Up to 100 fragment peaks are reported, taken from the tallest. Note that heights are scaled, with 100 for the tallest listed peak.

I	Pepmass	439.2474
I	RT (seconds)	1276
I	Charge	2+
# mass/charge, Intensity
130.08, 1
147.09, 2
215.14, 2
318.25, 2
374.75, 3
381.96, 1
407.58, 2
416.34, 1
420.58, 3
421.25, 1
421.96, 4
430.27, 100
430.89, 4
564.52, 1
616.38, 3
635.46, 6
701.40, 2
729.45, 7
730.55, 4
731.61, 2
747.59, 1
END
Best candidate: EIANFRK, 0.95
PTMs: none; Explained intensity: 74%; Protein: Sec translocon accessory complex subunit YajC (yajC, A0A0P0FGI8); Protein positions: 44-50; Species: Bacteroides thetaiotaomicron
Assigned peaks:
| m/z | ion |
|---|---|
| 215.14 | a(2) |
| 374.75 | y(6)++ |
| 430.27 | prec-H2O++ |
| 635.46 | y(5) |

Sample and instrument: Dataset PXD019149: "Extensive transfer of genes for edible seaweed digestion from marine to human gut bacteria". This one is from Bacteroides thetaiotaomicron. Sample details: strain: 3731. Digestion was done with trypsin. Fragmentation was carried out by CID, with LTQ Orbitrap Classic as the instrument. Low-resolution MS/MS; allow 0.5 m/z on fragment masses.